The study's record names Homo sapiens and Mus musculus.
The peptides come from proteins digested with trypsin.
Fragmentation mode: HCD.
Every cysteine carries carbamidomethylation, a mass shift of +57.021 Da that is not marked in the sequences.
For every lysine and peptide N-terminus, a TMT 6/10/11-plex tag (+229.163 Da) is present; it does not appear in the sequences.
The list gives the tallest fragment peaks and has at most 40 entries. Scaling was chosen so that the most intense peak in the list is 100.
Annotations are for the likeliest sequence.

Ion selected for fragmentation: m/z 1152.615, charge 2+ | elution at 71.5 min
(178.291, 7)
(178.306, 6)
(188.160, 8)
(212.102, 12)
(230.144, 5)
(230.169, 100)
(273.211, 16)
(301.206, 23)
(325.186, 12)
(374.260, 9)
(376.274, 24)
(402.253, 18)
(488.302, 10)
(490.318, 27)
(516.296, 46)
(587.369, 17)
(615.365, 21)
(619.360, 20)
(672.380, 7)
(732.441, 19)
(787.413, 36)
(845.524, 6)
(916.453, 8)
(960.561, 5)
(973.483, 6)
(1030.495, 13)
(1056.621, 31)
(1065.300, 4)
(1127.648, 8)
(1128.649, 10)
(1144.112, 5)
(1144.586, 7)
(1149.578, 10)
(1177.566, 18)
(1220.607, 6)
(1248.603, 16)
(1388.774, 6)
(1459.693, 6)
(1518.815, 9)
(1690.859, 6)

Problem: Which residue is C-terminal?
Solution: Lysine, written K.

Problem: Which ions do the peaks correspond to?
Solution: 212.102 internal PN, 230.169 whole tag, 273.211 a1, 301.206 b1, 325.186 internal PNI, 374.260 a2, 376.274 y1, 402.253 b2, 488.302 a3, 490.318 y2, 516.296 b3, 587.369 a4, 615.365 b4, 619.360 y3, 672.380 b5, 732.441 y4, 787.413 b6, 845.524 y5, 916.453 b7, 973.483 b8, 1030.495 b9, 1056.621 y7, 1127.648 y8, 1128.649 y8 isotope, 1177.566 b10, 1220.607 a11, 1248.603 b11, 1388.774 y11, 1459.693 b13

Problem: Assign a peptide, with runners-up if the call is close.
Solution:
#1 ATNVGDEGGFAPNILENK [99%]

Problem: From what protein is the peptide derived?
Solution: Alpha-enolase (ENO1, P06733, Homo sapiens), residues 204 to 221; the same sequence is also encoded elsewhere (other genes: 1).

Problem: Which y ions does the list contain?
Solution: y1, y2, y3, y4, y5, y7, y8 and y11.

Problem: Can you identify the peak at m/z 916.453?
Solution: Peak m/z 916.453 -> b7: the first 7 residues (ATNVGDE), charge 1+.

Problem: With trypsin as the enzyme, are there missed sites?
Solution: It has none.